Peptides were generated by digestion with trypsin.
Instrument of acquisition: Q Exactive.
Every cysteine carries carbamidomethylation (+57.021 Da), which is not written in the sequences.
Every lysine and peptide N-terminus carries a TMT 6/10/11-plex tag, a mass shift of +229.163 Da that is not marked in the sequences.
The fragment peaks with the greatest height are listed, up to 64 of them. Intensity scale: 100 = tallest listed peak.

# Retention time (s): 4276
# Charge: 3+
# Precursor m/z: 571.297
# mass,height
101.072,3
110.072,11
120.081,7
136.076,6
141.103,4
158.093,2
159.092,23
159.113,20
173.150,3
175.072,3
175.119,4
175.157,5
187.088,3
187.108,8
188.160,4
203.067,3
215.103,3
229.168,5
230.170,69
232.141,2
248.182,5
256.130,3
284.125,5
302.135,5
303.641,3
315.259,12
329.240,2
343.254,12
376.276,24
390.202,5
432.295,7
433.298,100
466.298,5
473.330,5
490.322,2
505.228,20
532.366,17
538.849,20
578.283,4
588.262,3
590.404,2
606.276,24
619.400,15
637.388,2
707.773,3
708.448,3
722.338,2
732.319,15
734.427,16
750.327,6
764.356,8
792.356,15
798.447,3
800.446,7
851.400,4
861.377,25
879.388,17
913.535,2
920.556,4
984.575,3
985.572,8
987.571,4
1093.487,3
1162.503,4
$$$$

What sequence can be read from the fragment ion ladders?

The precursor at m/z 571.297, charge 3+, has a neutral mass of 1710.869 Da.

y ions, from the C-terminus, starting at water plus a proton (19.018):
y1 376.276: +357.258 = K(+229.16)
y2 433.298: +57.022 = G
y3 532.366: +99.068 = V
y4 619.400: +87.034 = S
y5 734.427: +115.027 = possibly D
Subtract the last y ion from the whole peptide (MH+): 977.45 = an unresolved gap

We read the b series from the N-terminus, starting from a proton (1.007):
b1 390.202: +389.195 = C(+57.02) with the terminal +229.16
b2 505.228: +115.026 = D
b3 606.276: +101.048 = T
b4 792.356: +186.080 = W
b5 879.388: +87.032 = S
b7 1093.487: +214.099 = a gap consistent with D + V

From b 879.388, y 734.427 and the neutral mass: 99.07 = V

The steps fix CDTWSV[gap 115.027]SVGK, where a mass stands for residues that they leave open.

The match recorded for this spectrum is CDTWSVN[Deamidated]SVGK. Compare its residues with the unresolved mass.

115.027: N[Deamidated], 115.027 by calculation
Its calculated mass is 1710.865 Da, and the precursor gives 1710.869.

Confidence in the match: 99%
Fragment matches: 433.30 -> y2, 230.17 -> intact tag, 861.38 -> b5-H2O, 606.28 -> b3, 376.28 -> y1, 159.09 -> imm. W, 159.11 -> int SV-CO, 505.23 -> b2, 532.37 -> y3, 879.39 -> b5, 734.43 -> y5, 792.36 -> b4, 619.40 -> y4, 764.36 -> a4, 187.11 -> int SV, 302.14 -> int SVN[Deamidated], 390.20 -> b1, 284.13 -> int SVN[Deamidated]-H2O, 578.28 -> a3, 1162.50 -> b8-H2O, 215.10 -> int VN[Deamidated], 175.07 -> int N[Deamidated]S-CO, 588.26 -> b3-H2O, 1093.49 -> b7, 203.07 -> int N[Deamidated]S